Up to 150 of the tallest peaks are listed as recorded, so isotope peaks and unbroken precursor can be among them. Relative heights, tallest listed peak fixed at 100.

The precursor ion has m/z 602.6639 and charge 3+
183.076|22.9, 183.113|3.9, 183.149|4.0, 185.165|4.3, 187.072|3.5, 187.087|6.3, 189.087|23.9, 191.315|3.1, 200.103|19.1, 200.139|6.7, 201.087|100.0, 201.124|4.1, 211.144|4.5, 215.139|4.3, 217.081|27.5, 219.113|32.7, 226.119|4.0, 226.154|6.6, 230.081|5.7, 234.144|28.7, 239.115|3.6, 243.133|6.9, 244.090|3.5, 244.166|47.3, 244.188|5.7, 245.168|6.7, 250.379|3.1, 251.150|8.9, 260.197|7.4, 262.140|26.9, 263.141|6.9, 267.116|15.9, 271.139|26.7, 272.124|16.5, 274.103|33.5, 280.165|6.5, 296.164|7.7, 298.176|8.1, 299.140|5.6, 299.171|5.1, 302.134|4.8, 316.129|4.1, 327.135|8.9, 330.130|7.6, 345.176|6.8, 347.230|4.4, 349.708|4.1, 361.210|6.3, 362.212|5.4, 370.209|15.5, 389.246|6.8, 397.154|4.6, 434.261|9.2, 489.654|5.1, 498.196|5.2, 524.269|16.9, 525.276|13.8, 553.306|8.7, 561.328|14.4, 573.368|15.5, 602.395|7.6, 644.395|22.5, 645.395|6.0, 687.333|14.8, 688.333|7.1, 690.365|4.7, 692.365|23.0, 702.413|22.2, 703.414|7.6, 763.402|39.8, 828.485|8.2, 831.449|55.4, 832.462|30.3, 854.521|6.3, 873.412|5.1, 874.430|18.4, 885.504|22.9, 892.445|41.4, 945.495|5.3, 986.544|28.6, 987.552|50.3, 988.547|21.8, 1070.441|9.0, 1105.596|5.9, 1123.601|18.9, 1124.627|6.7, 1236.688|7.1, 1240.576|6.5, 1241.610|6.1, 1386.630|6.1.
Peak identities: 183.076 [b2-H2O], 201.087 [b2], 234.144 [y2], 271.139 [int AAQ], 272.124 [b3], 280.165 [int SPL-H2O], 298.176 [int SPL], 299.171 [int AQV], 347.230 [y3], 370.209 [int AAQV], 434.261 [y4], 553.306 [y11-H2O++], 644.395 [y6], 645.395 [y6 iso1], 828.485 [y8], 885.504 [y9], 986.544 [y10], 1105.596 [y11-H2O], 1123.601 [y11], 1236.688 [y12], 1241.610 [b13-H2O]
Peptide matches: {"AEAAQVLHTGPSPLSLSK": "99%"}
Formula: C79H132N22O26 | Calculated mass: 1804.9683 Da | Precursor mass error: +0.9 ppm | Matched intensity: 30% | Protein's organism: Leishmania mexicana | Observed mass: 1804.970 Da | Residues the ladder does not order: A1-E2, A4-V6, P11-S12, P13-L14, S17-K18
Probably co-isolated: EAEWYYVDK, 2+, precursor 601.77. Ions: 262.140 [y2], 330.130 [b3], 361.210 [y3], 524.269 [y4], 687.333 [y5], 873.412 [y6]

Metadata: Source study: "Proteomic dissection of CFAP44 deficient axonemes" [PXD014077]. Sample origin: Leishmania mexicana MHOM/GT/2001/U1103. Sample details: strain: MHOM/GT/2001/U1103 Cas9 T7; material: flagellar skeletons (axonemes) of promastigotes; genotype: parental (Cas9 T7); extract: detergent- and salt-insoluble flagellar skeleton fraction. The sample was digested using trypsin. Instrument and fragmentation method: Q Exactive, HCD.